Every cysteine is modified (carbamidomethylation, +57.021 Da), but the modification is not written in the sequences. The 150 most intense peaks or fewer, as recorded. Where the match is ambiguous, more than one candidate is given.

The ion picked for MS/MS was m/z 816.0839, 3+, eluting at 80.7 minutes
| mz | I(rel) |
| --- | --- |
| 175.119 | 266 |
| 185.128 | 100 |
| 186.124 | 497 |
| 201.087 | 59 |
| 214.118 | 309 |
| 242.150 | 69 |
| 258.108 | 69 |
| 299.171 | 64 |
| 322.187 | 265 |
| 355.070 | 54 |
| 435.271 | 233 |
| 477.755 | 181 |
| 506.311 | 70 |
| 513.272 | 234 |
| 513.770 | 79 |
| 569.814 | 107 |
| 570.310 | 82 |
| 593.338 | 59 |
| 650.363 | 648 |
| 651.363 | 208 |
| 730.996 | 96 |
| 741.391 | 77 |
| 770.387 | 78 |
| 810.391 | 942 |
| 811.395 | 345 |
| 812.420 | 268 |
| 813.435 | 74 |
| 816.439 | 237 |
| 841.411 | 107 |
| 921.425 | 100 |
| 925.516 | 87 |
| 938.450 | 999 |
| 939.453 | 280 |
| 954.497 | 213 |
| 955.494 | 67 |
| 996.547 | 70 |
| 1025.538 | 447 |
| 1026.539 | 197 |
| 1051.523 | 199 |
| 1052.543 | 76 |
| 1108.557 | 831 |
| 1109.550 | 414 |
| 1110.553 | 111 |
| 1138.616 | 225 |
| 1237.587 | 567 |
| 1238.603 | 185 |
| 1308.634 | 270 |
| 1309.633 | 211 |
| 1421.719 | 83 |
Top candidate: NVGGK(+114.04)EAALALAEGLQCGSALFR [0.90]
Modifications: a diglycine remnant of ubiquitin on K5 | Precursor mass error: -5.5 ppm | Matched intensity: 88% | Bonds covered: 16 of 22 | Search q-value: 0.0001
Peak annotations: 175.119 y1 | 185.128 int AL | 186.124 a2 | 201.087 int EA | 214.118 b2 | 242.150 int LQ | 258.108 int AEG | 299.171 int GLQ | 322.187 y2 | 435.271 y3 | 477.755 b9++ | 506.311 y4 | 513.272 b10++ | 513.770 b10++ iso1 | 569.814 b11++ | 593.338 y5 | 650.363 y6 | 651.363 y6 iso1 | 810.391 y7 | 811.395 y7 iso1 | 841.411 b8 | 921.425 y8-NH3 | 938.450 y8 | 939.453 y8 iso1 | 954.497 b9 | 955.494 b9 iso1 | 1025.538 b10 | 1026.539 b10 iso1 | 1051.523 y9 | 1108.557 y10 | 1109.550 y10 iso1 | 1110.553 y10 iso2 | 1138.616 b11 | 1237.587 y11 | 1308.634 y12 | 1309.633 y12 iso1 | 1421.719 y13

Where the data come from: Species sampled: Mus musculus. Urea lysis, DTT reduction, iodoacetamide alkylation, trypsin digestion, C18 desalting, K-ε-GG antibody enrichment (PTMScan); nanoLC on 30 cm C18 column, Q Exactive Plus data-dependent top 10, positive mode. Experimental condition: material: macrophages; treatment: interleukin-4; extract: K-ε-GG ubiquitin remnant peptide enrichment. enzyme=trypsin. Note that fragmentation was by HCD.